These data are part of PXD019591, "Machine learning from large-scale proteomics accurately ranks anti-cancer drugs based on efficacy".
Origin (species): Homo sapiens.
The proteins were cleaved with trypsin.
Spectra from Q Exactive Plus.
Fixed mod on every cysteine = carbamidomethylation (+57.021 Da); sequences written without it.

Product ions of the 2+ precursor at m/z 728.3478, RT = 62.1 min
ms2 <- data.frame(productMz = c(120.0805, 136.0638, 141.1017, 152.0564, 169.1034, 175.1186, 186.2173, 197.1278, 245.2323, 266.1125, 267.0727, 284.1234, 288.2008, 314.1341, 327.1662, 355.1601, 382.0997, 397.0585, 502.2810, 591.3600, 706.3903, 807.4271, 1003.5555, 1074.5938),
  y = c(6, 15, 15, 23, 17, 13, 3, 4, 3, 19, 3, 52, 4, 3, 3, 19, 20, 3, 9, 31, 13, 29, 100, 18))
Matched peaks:
y1	175.12
y2	288.20
y5	591.36
y6	706.39
y7	807.43
y9	1003.56
y9++	502.28
y10	1074.59
b2	267.07
b3	382.10
b3-H3PO4	284.12
b4-H3PO4	355.16
int PV	197.13
immonium F	120.08
Call: S(ph)VDAPVTDVGFLR
Confidence: almost certain
Calculated monoisotopic mass: 1454.6807 Da
Mass error: +0.3 ppm
Cleavages seen: 8 of 12
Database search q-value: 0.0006
Source protein: Brain-enriched guanylate kinase-associated protein (BEGAIN, Q9BUH8)
Position in protein: 246-258
Observed mass: 1454.681 Da
Residues the ladder does not order: S1-V2, P5-V6, V9-F11